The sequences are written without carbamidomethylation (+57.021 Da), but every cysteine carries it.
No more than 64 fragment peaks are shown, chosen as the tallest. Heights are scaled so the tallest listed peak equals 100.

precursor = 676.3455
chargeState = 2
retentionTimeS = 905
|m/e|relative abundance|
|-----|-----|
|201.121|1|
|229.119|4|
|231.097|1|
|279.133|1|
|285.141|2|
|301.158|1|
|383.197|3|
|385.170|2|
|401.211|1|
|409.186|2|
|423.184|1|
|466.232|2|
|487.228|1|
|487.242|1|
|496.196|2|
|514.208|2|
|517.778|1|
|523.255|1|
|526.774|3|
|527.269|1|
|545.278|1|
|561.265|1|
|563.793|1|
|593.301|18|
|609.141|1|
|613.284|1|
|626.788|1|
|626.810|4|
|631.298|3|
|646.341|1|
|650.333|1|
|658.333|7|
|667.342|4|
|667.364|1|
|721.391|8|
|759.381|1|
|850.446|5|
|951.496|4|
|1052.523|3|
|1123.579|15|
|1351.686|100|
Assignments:
* 593.301 = y5
* 721.391 = y6 +K
* 850.446 = y7 +E
* 951.496 = y8 +T
* 1052.523 = y9 +T
* 526.774 = y9^2
* 1123.579 = y10 +A
* 626.810 = y11^2 +E
* 229.119 = b2 +VE
* 401.211 = b4 +AT
* 631.298 = b6 +TE
* 759.381 = b7 +K
* 383.197 = b4-H2O
* 613.284 = b6-H2O
* 201.121 = a2
* 667.342 = precursor-H2O^2
* 1351.686 = precursor
Best candidate: VEATTEKPGTYR (0.99)
Modified residues: none
Chemical formula: C58H94N16O21
Calculated mass: 1350.6779 Da
Explained intensity: 83%
Cleavages seen: 7 of 11
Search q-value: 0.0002
Taxon: Caulobacter vibrioides
Measured neutral mass: 1350.676 Da

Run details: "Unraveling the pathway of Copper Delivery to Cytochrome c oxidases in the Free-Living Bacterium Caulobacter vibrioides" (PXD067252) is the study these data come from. Biological source: Caulobacter vibrioides NA1000. Recorded for this sample: strain: NA1000; material: whole cells. Proteolysis: trypsin. Spectra from timsTOF Pro.